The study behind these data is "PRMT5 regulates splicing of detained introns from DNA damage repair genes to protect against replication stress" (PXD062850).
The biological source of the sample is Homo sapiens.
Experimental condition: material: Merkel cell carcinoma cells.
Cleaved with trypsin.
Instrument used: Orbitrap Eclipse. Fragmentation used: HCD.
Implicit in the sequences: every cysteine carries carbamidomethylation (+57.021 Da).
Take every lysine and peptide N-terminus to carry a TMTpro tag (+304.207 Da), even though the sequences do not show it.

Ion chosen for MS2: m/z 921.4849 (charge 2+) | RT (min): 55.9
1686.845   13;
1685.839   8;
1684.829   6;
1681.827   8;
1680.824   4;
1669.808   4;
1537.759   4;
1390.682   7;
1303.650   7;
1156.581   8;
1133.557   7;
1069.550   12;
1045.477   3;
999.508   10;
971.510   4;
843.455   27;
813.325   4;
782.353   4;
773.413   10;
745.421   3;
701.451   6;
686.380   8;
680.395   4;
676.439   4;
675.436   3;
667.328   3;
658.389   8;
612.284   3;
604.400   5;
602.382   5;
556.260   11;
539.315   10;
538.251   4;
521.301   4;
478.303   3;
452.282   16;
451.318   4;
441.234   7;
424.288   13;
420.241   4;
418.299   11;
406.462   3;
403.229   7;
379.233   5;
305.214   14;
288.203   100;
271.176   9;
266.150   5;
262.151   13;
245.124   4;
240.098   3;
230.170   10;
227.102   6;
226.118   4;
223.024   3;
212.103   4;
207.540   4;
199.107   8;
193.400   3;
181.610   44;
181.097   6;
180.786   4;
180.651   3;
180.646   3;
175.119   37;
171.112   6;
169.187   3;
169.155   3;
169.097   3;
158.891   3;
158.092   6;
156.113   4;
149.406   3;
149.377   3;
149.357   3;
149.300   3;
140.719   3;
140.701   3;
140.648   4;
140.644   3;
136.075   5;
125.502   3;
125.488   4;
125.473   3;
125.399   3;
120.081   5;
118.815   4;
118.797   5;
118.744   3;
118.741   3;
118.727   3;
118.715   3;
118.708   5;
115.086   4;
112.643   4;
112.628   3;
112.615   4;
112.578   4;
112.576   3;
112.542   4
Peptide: FSFSPEPTLEDIR
Probability correct: 99%
Formula: C78[13C]7H129N17[15N]2O26; Monoisotopic mass: 1840.9532 Da; Error: +1.1 ppm; Bond coverage: 8 of 12; Protein: dCTP pyrophosphatase 1 (DCTPP1, Q9H773); Neutral mass: 1840.955 Da; Order not fixed by the main ion series: P5-E6, P7-E10
Marked peaks: 120.081 is imm F; 158.092 is y1-NH3; 171.112 is internal PT-CO; 175.119 is y1; 181.097 is internal PT-H2O; 199.107 is internal PT; 227.102 is internal PE; 271.176 is y2-NH3; 288.203 is y2; 305.214 is whole tag; 403.229 is y3; 424.288 is a1; 441.234 is internal EPTL; 452.282 is b1; 521.301 is b2-H2O; 539.315 is b2; 556.260 is internal PTLED; 658.389 is a3; 667.328 is internal PEPTLE; 686.380 is b3; 745.421 is a4; 773.413 is b4; 843.455 is y7; 971.510 is a6; 999.508 is b6; 1069.550 is y9; 1156.581 is y10; 1303.650 is y11; 1390.682 is y12